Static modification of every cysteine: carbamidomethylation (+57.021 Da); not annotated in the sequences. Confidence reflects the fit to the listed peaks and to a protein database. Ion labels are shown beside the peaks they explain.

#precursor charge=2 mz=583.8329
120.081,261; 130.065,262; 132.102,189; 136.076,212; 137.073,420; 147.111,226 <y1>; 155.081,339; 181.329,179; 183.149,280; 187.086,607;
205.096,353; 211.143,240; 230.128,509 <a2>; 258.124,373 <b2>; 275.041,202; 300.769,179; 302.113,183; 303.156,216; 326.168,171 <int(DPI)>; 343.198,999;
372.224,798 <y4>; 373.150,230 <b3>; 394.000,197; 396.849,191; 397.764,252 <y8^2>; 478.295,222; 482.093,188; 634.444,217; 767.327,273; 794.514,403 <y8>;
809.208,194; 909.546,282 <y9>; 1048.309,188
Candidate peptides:
* AWDPILVPGAK | fairly confident
Molecular formula: C56H87N13O14; Calculated monoisotopic mass: 1165.6495 Da; Explained intensity: 32%; Cleavages seen: 4 of 10; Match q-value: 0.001; Protein match: AB hydrolase-1 domain-containing protein (LOC112273591, A9TIX9); Residues: 349-359; Organism: Physcomitrium patens; Observed mass: 1165.651 Da; Stretches of unproven order: A1-W2, P4-V7, P8-A10

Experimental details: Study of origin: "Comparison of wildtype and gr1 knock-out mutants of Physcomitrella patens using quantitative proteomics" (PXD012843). Organism of origin: Physcomitrium patens. Sample conditions: material: protonema; treatment: low light; mixed genotypes: wild type background (plastid roGFP2 sensor line) and gr1 knockout. Digestion was done with trypsin. The instrument was Q Exactive, and the fragmentation method was HCD.